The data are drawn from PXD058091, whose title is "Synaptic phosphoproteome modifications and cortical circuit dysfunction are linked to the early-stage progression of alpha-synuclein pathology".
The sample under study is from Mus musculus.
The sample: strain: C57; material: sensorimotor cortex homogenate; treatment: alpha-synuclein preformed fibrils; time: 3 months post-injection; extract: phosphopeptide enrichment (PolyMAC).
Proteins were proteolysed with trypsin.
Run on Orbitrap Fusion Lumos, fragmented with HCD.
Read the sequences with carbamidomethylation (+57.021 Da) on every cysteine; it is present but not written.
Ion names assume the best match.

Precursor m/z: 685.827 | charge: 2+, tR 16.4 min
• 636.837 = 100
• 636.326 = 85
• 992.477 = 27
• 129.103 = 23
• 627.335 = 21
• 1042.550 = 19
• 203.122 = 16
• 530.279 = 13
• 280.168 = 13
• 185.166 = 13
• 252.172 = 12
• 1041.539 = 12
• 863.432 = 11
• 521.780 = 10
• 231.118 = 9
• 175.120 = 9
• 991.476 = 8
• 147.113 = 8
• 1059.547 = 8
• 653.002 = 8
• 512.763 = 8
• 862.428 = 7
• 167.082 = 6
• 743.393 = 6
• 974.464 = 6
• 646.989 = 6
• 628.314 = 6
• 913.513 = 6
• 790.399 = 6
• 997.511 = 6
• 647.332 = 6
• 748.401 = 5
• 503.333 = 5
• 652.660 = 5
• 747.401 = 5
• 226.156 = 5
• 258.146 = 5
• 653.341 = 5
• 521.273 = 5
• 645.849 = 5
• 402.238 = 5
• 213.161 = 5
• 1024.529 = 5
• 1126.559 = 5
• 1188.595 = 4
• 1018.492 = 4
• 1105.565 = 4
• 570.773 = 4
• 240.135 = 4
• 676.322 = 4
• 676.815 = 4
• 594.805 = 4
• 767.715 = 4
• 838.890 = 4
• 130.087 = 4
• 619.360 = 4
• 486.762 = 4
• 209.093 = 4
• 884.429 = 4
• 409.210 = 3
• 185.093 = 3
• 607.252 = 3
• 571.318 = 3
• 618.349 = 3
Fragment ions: 129.103 is y1-H2O; 130.087 is y1-NH3; 147.113 is y1; 203.122 is a2; 231.118 is b2; 258.146 is y2-H2O; 521.780 is y9-H3PO4²⁺; 570.773 is y9²⁺; 571.318 is y10-H3PO4²⁺; 636.837 is prec-H3PO4²⁺; 676.815 is prec-H2O²⁺; 743.393 is y6-H3PO4; 884.429 is b8-H3PO4; 913.513 is y8-H3PO4; 997.511 is b9-H3PO4; 1042.550 is y9-H3PO4; 1126.559 is b10-H3PO4
Peptide matches:
  MVEAVDRT[+79.9663]IEK 99%
Elemental formula: C54H96N15O22PS | Calculated monoisotopic mass: 1369.6313 Da | Matched intensity: 36% | Backbone bonds with an ion: 2 of 10 | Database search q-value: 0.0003